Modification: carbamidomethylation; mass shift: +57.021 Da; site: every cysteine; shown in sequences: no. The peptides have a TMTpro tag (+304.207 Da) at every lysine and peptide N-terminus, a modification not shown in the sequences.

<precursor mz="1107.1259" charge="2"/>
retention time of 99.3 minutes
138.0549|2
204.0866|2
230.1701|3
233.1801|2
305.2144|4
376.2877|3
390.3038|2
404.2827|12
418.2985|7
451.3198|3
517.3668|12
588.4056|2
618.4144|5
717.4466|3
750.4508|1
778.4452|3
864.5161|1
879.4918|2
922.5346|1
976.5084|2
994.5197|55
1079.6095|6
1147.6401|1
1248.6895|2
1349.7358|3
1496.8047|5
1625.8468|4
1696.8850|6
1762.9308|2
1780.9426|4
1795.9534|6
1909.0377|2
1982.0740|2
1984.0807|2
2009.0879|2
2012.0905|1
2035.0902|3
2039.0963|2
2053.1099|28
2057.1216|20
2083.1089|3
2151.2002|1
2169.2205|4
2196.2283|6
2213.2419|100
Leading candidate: none found

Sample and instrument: The analysed material came from Rattus norvegicus. Recorded for this sample: material: hippocampus; time: aged (70 weeks old at start); tmt mix: ethanol gavage and water gavage rats; fraction: 23. Protease: trypsin. Data were collected on Q Exactive HF.